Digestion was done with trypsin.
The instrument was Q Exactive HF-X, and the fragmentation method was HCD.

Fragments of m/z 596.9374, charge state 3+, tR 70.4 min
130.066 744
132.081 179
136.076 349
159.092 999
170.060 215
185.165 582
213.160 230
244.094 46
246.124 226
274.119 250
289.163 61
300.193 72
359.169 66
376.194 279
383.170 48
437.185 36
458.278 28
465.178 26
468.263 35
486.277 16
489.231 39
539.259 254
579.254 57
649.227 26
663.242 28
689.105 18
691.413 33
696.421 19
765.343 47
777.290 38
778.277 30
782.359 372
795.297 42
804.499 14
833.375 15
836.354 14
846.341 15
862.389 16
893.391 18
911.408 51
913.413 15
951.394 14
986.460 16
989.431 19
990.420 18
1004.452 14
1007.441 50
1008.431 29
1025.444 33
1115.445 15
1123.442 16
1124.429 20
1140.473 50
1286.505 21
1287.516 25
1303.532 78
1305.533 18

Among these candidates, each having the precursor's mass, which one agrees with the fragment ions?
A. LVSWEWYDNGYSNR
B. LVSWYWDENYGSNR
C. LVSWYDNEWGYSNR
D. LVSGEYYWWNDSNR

Candidate C: LVSWYDNEWGYSNR.

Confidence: 99%
Fragment assignments:
289.163	y2
376.194	y3
539.259	y4
782.359	y6
911.408	y7
1025.444	y8
1140.473	y9
1303.532	y10
213.160	b2
300.193	b3
486.277	b4
1007.441	b8
359.169	y3-17
579.254	y5-17
383.170	y6-17^2
893.391	y7-18
1123.442	y9-17
1286.505	y10-17
468.263	b4-18
989.431	b8-18
990.420	b8-17
185.165	a2
458.278	a4
244.094	int NE
246.124	int SW-28
274.119	int SW
437.185	int SWY
465.178	int WYD
136.076	Y immonium
159.092	W immonium
1287.516	y10-17 iso1